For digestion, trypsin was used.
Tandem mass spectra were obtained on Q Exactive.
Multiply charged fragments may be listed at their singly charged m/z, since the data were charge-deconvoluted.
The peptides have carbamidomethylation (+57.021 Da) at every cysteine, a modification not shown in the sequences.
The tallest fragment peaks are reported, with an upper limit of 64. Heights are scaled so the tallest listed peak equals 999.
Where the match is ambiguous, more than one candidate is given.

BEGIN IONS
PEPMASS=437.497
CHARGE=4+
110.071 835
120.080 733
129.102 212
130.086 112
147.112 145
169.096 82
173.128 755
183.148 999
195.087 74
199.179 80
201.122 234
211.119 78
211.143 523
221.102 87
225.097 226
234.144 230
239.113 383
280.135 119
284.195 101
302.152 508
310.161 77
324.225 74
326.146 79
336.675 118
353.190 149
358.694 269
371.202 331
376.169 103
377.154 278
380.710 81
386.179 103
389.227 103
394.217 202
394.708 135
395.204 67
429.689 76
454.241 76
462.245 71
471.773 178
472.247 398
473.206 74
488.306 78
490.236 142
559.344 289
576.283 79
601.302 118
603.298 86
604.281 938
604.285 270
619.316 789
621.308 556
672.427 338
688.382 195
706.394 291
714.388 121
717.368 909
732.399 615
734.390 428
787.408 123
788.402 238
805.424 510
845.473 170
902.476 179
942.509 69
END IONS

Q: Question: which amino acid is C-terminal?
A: Residue: lysine (K).

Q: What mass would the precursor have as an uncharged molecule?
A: Using (m/z − 1.00728) × 4, the mass is 1745.959 Da.

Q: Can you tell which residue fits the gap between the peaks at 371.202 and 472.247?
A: It works out to 101.045, which fits threonine (T) (residue mass 101.048).

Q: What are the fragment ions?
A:
y1 +K: 147.112
y2 +S: 234.144
y3 +H: 371.202
y4 +T: 472.247
y5 +F: 619.316
y5(2+): 310.161
y6 +L: 732.399
y7 +L: 845.473
y8(2+) +P: 471.773
b5: 621.308
b6 +L: 734.390
b7 +A: 805.424
b8 +P: 902.476
y1-H2O: 129.102
y1-NH3: 130.086
y3-H2O: 353.190
y4-H2O: 454.241
y5-H2O: 601.302
y6-H2O: 714.388
b2-H2O: 239.113
b3-H2O: 376.169
b3-NH3: 377.154
b4-NH3: 490.236
b5-H2O: 603.298
b5-NH3: 604.285
b5-H2O(2+): 302.152
b6-NH3: 717.368
b6-H2O(2+): 358.694
b7-H2O: 787.408
b7-NH3: 788.402
b7-H2O(2+): 394.217
b7-NH3(2+): 394.708
a6: 706.394
int. AP: 169.096
int. PL-CO: 183.148
int. PL: 211.143
int. HS: 225.097
int. PLL: 324.225
int. THS: 326.146
int. FTH: 386.179
H immonium: 110.071
F immonium: 120.080

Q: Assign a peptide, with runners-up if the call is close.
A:
1) QQHLNLAPLLFTHSK (prob. 99%)

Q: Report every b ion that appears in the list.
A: b5, b6, b7 and b8.

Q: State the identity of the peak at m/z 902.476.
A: The peak at m/z 902.476 comes from b8, that is, the first 8 residues (QQHLNLAP), charge 1+.

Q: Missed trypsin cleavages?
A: No missed sites.

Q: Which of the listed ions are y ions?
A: y1, y2, y3, y4, y5, y6, y7 and y8.